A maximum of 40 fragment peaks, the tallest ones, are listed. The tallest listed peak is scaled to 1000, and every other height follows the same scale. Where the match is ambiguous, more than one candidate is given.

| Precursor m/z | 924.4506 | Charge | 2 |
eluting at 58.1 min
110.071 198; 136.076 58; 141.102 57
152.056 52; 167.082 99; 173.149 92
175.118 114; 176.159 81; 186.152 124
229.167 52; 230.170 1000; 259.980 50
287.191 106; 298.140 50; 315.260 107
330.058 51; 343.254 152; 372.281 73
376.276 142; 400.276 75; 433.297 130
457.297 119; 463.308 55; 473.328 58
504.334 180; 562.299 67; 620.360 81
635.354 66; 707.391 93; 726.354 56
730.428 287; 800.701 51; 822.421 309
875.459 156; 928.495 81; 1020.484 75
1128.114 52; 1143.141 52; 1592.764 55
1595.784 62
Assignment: (tmt)-LNYSDES(ph)PEAGK(tmt) - 90%
Error: +6.0 ppm
Share of listed intensity explained: 63%
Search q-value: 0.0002
Protein: Sentrin-specific protease 6 (SENP6, Q9GZR1)
Protein positions: 913-924
Order taken from the database: E6-S7, P8-E9
What each peak is:
  376.276 y1
  433.297 y2
  504.334 y3
  730.428 y5
  343.254 b1
  457.297 b2
  620.360 b3
  707.391 b4
  822.421 b5
  928.495 y7-H3PO4
  1020.484 b7-H3PO4
  315.260 a1
  875.459 prec-H3PO4++
  298.140 internal-PEA
  136.076 Y immonium
  230.170 intact tag

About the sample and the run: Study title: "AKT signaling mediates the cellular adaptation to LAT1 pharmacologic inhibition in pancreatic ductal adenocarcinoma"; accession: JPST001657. This sample is of Homo sapiens origin. The study asks how pancreatic cancer cells adapt to pharmacologic inhibition of the amino acid transporter LAT1. MIA PaCa-2 cells were treated with the LAT1 inhibitor JPH203, and a second experiment combined it with the AKT inhibitor MK-2206. Each experiment is one TMT-multiplexed set: the phosphoproteomics set was enriched by IMAC and run as several fractions, and the combination set was run as two runs. The peptides come from proteins digested with trypsin. The instrument was Q Exactive.